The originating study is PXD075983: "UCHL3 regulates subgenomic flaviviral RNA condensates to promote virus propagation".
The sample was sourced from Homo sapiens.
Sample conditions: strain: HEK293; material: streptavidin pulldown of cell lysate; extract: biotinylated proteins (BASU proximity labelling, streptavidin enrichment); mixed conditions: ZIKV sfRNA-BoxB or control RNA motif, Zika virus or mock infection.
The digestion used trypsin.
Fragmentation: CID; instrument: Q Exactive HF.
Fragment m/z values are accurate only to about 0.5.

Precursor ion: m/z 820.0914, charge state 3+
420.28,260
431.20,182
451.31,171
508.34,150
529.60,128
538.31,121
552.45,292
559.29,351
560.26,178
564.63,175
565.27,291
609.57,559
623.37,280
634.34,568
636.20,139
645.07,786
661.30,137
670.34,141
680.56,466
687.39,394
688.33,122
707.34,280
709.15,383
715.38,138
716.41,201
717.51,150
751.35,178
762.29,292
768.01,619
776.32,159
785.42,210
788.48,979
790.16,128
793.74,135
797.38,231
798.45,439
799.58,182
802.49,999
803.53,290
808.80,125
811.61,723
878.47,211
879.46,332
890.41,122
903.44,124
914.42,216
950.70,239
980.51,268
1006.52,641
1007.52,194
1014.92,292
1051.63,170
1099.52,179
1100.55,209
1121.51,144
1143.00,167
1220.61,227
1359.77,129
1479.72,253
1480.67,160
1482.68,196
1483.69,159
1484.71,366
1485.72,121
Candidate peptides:
#1 [+304.2071]-EDSAPVATAAAAGQVQQQQQR	highly likely
Theoretical neutral mass: 2457.2533 Da | Explained intensity: 32% | Protein: Protein phosphatase 1 regulatory subunit 14C (PPP1R14C, Q8TAE6) | Protein positions: 45-65 | Protein's organism: Homo sapiens | Residues whose order the peaks leave open: E1-A4, P5-V6, T8-A10, V15-Q16
Annotation: 431.20: y3 +QQR; 559.29: y4 +Q; 687.39: y5 +Q; 914.42: y7 +VQ; 1099.52: y9 +GQ; 1484.71: y14; 707.34: b4; 903.44: b6 +PV; 609.57: b10^2; 645.07: b11^2 +A; 1359.77: b12 +A; 680.56: b12^2; 709.15: b13^2 +G; 950.70: b17^2; 1014.92: b18^2 +Q; 1143.00: b20^2 +QQ; 670.34: y5-NH3; 797.38: y6-H2O; 688.33: y5 M+1; 1485.72: y14 M+1